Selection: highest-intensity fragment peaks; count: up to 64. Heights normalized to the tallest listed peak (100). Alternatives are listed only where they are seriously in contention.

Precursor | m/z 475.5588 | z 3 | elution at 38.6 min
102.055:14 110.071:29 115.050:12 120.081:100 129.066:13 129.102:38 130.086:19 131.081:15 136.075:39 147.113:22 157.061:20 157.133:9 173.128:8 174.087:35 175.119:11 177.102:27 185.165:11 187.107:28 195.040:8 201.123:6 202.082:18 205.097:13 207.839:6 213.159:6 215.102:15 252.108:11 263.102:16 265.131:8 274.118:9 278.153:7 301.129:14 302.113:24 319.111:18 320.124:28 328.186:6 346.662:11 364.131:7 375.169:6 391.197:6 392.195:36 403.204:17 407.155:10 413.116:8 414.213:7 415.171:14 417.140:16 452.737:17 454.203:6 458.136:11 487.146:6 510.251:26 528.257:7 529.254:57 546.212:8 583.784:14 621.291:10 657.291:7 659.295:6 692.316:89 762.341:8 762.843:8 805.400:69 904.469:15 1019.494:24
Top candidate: NSGFDVLYHNMK (confident)
Modifications: none | Molecular formula: C63H93N17O19S | Calculated mass: 1423.6554 Da | Error: -0.6 ppm | Explained intensity: 77% | Cleavages seen: 10 of 11 | Order taken from the database: N1-S2
Fragment ions: 120.081 [immonium F]; 692.316 [y5]; 805.400 [y6]; 529.254 [y4]; 136.075 [immonium Y]; 129.102 [y1-H2O]; 392.195 [y3]; 174.087 [a2]; 110.071 [immonium H]; 320.124 [int(GFD)]; 187.107 [int(DV-CO)]; 177.102 [int(GF-CO)]; 510.251 [y8++]; 1019.494 [y8]; 147.113 [y1]; 130.086 [y1-NH3]; 202.082 [b2]; 403.204 [y6++]; 452.737 [y7++]; 263.102 [int(FD)]; 215.102 [int(DV)]; 904.469 [y7]; 301.129 [int(YH)]; 583.784 [y9++]; 415.171 [int(YHN)]; 205.097 [int(GF)]; 252.108 [int(HN)]; 185.165 [int(VL-CO)]; 346.662 [y5++]; 407.155 [int(SGFD)]; 265.131 [y4++]; 546.212 [int(YHNM)]; 414.213 [int(LYH)]; 528.257 [int(LYHN)]; 278.153 [y2]; 213.159 [int(VL)]; 328.186 [int(DVL)]; 375.169 [y3-NH3]

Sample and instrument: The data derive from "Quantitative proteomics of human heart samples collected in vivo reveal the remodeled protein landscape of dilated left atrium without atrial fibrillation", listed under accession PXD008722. Organism(s): Homo sapiens. Sample conditions: material: right atrium biopsy; clinical group: mitral valve regurgitation; fraction: 11. Peptides were generated by digestion with trypsin. Instrument: Q Exactive; fragmentation: HCD.